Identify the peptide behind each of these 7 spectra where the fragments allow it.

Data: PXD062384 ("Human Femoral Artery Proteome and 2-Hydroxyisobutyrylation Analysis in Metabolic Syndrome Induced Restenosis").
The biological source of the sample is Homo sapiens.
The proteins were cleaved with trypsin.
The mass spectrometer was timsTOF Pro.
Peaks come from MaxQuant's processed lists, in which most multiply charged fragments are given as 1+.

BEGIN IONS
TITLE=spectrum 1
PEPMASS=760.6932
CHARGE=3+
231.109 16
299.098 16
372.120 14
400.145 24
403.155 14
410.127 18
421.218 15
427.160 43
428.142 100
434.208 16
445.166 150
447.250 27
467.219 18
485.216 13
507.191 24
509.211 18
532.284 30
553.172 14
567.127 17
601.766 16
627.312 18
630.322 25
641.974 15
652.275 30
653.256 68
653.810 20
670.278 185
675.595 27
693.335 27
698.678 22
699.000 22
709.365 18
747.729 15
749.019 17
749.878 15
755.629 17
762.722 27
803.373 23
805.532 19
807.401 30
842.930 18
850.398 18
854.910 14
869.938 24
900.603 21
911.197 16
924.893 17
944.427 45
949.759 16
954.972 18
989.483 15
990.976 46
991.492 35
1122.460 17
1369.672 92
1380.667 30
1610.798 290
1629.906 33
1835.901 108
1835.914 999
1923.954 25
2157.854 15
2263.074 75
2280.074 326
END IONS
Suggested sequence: not identified

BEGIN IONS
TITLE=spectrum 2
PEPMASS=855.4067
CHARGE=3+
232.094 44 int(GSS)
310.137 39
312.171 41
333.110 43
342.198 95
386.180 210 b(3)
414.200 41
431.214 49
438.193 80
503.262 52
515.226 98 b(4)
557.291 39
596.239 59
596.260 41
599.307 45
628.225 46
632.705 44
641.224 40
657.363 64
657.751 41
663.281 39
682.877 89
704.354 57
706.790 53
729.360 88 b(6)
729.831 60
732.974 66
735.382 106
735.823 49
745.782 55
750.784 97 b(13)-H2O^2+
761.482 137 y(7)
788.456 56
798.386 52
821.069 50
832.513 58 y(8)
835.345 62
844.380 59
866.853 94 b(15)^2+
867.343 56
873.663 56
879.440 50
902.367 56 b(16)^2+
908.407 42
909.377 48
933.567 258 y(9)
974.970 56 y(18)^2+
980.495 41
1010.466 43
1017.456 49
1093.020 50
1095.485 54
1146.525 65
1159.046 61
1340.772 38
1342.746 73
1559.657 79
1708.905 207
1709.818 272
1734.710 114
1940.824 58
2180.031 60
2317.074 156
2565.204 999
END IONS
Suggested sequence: TFHETLDC(+57.02)C(+57.02)GSSTLTALTTSVLK and a sodium ion in place of a proton (+21.982 Da), position not fixed by the fragments, 0.40

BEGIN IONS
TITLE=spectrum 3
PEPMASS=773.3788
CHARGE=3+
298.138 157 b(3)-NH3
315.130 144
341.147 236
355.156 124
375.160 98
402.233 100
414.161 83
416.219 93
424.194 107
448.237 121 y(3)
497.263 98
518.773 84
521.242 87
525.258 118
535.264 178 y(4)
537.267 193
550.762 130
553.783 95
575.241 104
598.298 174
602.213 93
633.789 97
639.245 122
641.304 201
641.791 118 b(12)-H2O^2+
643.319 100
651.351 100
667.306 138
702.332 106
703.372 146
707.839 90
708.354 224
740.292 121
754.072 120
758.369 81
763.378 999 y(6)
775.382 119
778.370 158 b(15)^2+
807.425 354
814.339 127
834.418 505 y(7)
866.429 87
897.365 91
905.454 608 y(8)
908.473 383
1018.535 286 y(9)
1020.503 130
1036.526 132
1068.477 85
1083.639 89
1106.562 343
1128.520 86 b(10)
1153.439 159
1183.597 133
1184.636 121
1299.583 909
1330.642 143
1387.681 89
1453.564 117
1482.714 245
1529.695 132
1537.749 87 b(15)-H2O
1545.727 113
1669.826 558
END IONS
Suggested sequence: DKAPGQLEC(+57.02)ETAIAALN(+0.98)SC(+57.02)LR, 0.85
PTMs: carbamidomethylation on C9, deamidation on N17 and carbamidomethylation on C19; Mass error: +4.5 ppm; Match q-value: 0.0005; Organism: Homo sapiens; Residues the ladder does not order: D1-E10, T11-A12, L16-N17, C19-R21

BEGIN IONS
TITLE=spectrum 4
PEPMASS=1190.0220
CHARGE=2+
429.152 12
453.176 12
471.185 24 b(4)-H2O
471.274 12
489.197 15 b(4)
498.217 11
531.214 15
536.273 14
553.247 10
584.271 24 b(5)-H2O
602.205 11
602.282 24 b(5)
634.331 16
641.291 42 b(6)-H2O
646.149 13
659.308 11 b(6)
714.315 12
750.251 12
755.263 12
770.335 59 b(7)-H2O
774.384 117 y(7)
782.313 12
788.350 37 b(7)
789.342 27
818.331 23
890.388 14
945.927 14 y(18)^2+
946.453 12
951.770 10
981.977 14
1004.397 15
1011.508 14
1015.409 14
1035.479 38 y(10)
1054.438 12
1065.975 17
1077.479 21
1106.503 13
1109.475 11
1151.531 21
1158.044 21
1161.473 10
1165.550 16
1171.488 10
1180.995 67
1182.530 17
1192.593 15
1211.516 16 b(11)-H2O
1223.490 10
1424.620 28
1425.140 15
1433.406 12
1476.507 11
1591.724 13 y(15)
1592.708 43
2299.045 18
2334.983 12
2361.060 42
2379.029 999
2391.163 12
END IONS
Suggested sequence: EPFDLGEPEQSN(+0.98)GGFPC(+57.02)TTAPK, 0.85
PTMs: deamidation on N12 and carbamidomethylation on C17; Mass error: -3.3 ppm; Organism: Homo sapiens; Residues the ladder does not order: E1-D4, P8-N12, G13-F15, P16-K22

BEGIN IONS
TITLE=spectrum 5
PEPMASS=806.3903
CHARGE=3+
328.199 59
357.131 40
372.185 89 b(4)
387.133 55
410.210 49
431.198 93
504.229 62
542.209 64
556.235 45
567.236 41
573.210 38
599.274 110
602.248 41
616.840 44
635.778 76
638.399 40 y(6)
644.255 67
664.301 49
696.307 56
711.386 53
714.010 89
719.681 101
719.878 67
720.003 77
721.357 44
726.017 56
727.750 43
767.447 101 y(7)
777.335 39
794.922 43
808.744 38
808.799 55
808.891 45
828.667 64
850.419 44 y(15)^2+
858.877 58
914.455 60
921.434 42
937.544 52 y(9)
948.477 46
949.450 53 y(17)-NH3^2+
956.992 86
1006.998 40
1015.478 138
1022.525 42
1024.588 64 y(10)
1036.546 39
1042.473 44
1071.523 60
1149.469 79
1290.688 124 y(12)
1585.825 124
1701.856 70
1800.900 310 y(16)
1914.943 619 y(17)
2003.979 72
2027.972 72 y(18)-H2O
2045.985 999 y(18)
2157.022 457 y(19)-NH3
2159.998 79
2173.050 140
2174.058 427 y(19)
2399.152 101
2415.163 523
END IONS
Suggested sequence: SGVQMNTN(+0.98)FFHESGLEAHVALK, 0.50

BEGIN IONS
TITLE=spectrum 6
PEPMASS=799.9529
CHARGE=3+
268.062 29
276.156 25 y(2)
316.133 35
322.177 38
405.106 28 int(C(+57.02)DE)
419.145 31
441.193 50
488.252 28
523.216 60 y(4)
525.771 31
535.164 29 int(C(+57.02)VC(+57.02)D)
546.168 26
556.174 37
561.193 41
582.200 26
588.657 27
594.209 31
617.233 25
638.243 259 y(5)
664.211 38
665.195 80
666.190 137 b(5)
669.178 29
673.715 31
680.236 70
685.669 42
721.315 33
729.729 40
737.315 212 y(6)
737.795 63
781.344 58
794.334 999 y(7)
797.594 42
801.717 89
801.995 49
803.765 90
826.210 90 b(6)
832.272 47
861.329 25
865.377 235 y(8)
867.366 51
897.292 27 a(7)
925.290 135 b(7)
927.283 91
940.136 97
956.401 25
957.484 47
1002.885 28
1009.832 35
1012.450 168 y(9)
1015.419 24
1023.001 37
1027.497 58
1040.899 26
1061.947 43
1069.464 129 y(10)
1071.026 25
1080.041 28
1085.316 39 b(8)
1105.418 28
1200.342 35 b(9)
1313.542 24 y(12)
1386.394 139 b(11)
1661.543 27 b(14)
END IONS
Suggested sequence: C(+119.00)EEGQC(+57.02)VC(+57.02)DEGFAGVDC(+57.02)SEK, 0.85
PTMs: cysteinylation on C1, carbamidomethylation on C6, carbamidomethylation on C8 and carbamidomethylation on C17; Mass error: +1.9 ppm; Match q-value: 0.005; Organism: Homo sapiens; Residues the ladder does not order: C1-Q5, C17-S18, E19-K20

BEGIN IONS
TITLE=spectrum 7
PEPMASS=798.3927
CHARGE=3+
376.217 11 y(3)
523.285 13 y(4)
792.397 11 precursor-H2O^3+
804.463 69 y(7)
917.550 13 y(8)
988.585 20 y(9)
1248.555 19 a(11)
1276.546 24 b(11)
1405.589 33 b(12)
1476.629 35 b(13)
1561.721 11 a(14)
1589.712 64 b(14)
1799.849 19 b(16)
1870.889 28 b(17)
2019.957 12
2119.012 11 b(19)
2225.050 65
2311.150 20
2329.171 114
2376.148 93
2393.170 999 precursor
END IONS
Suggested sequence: (+26.02)-KGETFSC(+57.02)M(+15.99)VGHEALPLAFTQK, 0.35